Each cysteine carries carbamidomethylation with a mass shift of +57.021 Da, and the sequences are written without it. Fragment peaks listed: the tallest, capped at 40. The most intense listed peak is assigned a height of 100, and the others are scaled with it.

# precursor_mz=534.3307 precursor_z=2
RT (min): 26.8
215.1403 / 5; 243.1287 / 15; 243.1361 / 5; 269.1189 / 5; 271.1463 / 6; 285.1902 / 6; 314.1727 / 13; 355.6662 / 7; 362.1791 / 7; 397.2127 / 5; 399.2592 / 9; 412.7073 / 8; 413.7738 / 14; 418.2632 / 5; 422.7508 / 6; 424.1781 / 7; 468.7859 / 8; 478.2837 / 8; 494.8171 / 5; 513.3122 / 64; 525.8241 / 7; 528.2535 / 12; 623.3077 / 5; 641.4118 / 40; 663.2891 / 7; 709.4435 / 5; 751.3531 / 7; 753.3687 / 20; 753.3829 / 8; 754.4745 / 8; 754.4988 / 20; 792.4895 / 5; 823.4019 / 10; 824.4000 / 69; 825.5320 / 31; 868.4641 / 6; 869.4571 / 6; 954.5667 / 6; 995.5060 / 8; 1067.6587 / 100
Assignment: IEALKPIQR
Probability correct: 99%
Alternative assignments: nothing close
Molecular formula: C48H86N14O13
Explained intensity: 51%
Bond coverage: 5 of 8
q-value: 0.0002
Taxon: Flavobacterium johnsoniae
What each peak is: 513.3122 [y4], 641.4118 [y5], 754.4988 [y6], 825.5320 [y7], 954.5667 [y8], 243.1361 [b2], 314.1727 [b3], 468.7859 [y8-H2O^2], 215.1403 [a2], 525.8241 [p-NH3^2], 1067.6587 [p]

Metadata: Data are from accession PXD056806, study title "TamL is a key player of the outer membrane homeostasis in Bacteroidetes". This one is from Flavobacterium johnsoniae. Sample conditions: medium: CYE medium. Peptides were produced with trypsin as the protease. For these measurements the instrument was timsTOF Pro.